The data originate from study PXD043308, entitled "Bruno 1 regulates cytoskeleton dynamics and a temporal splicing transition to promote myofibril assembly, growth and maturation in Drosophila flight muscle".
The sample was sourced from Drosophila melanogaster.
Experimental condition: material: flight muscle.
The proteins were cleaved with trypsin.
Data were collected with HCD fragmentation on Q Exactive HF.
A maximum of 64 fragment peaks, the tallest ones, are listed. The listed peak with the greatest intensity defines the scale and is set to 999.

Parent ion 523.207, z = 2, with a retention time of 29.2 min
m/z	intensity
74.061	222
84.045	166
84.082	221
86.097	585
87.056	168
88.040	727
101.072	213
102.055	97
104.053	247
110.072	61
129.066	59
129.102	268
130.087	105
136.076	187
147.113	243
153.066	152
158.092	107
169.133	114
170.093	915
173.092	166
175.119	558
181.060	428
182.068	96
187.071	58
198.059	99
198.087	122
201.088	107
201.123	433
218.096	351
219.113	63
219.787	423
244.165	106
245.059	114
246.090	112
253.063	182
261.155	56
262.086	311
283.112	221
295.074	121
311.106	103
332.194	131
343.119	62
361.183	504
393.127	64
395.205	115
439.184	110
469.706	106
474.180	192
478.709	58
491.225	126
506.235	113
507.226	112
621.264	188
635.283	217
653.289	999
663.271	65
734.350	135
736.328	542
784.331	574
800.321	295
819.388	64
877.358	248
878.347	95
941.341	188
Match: NM(ox)MEYGER
Confidence: 98%
Could also be: none close
PTMs: oxidation on M2
Molecular formula: C41H64N12O16S2
Monoisotopic mass: 1044.4005 Da
Cleavages seen: 4 of 7
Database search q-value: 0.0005
Source protein: Spectrin beta chain (beta-Spec, Q00963)
Position in protein: 1117-1124
Species: Drosophila melanogaster
Residues the ladder does not order: N1-M2, E4-Y5, G6-E7
Peaks accounted for: 84.045 -> imm(E-H2O) | 87.056 -> a1 | 102.055 -> imm(E) | 104.053 -> imm(M) | 136.076 -> imm(Y) | 158.092 -> y1-NH3 | 175.119 -> y1 | 198.087 -> b2-CH4SO | 245.059 -> b2-NH3 | 262.086 -> b2 | 361.183 -> y3 | 393.127 -> b3 | 506.235 -> y4-H2O | 507.226 -> y4-NH3 | 635.283 -> y5-H2O | 653.289 -> y5 | 784.331 -> y6